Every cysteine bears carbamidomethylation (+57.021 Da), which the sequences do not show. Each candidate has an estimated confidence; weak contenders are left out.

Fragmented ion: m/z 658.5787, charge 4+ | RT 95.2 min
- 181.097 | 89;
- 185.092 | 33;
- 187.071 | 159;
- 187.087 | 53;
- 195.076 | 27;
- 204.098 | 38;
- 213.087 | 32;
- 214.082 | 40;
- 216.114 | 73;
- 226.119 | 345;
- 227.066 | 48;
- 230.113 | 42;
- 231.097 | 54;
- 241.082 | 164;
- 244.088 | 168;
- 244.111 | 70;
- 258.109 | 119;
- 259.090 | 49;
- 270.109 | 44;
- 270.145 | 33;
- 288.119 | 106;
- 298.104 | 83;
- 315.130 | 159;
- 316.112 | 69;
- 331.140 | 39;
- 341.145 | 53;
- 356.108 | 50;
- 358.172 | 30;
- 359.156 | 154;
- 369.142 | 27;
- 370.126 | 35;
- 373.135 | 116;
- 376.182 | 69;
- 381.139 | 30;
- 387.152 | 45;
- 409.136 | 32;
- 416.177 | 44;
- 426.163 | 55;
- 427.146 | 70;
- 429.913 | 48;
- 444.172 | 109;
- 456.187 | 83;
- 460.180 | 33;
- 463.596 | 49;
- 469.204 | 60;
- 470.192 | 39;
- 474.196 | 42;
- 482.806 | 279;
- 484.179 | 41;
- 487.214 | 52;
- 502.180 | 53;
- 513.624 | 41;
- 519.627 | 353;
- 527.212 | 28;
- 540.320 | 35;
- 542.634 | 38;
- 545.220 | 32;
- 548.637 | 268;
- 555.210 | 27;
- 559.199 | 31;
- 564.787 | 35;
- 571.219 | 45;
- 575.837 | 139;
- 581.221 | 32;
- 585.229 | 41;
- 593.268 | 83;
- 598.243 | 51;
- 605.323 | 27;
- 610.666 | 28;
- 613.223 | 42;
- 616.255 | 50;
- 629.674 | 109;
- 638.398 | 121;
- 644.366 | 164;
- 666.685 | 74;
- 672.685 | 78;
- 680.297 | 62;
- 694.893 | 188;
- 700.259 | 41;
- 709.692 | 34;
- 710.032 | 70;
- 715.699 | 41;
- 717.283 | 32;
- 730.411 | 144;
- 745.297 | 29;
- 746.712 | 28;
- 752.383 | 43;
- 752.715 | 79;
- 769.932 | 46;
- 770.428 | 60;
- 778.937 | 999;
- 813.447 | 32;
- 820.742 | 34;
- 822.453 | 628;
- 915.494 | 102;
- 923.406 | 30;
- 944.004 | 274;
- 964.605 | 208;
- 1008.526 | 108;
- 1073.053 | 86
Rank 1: ATADQEEGWSPATHADGLRPGLPVR (confidence 0.99)
Elemental formula: C113H175N35O38
Precursor mass error: +0.7 ppm
Matched intensity: 77%
Bonds covered: 14 of 24
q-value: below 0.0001
Species: Leishmania tarentolae
Neutral mass: 2630.286 Da
Interpreted peaks: int(SP) at 185.092 | int(AD) at 187.071 | b3-H2O at 226.119 | int(QE-CO) at 230.113 | int(EE-CO) at 231.097 | int(EE-H2O) at 241.082 | int(QE) at 258.109 | int(EE) at 259.090 | int(TAD-H2O) at 270.109 | int(PAT) at 270.145 | int(TAD) at 288.119 | int(EEG-H2O) at 298.104 | int(ADQ) at 315.130 | int(EEG) at 316.112 | int(GWS) at 331.140 | b4-H2O at 341.145 | b4 at 359.156 | int(QEE-H2O) at 369.142 | int(DQE) at 373.135 | int(QEE) at 387.152 | int(TADQ) at 416.177 | y12+++ at 429.913 | int(ADQE) at 444.172 | int(EGWS) at 460.180 | y13+++ at 463.596 | b5-H2O at 469.204 | b5-NH3 at 470.192 | y9++ at 482.806 | b5 at 487.214 | int(DQEE) at 502.180 | y15+++ at 519.627 | y10++ at 540.320 | y16+++ at 548.637 | y11++ at 575.837 | int(PATHAD) at 593.268 | b6-H2O at 598.243 | y17+++ at 610.666 | b6 at 616.255 | y18+++ at 629.674 | y6 at 638.398 | y12++ at 644.366 | y19+++ at 672.685 | y13++ at 694.893 | y20+++ at 715.699 | y14++ at 730.411 | b7 at 745.297 | y15-H2O++ at 769.932 | y15-NH3++ at 770.428 | y15++ at 778.937 | y16-H2O++ at 813.447 | y16++ at 822.453 | y17++ at 915.494 | y18++ at 944.004 | y9 at 964.605 | y19++ at 1008.526 | y20++ at 1073.053

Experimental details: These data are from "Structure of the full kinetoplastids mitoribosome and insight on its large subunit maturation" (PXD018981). Species listed for the study: Leishmania tarentolae and Trypanosoma cruzi cruzi. Peptides were produced with trypsin as the protease. The mass spectrometer was Q Exactive.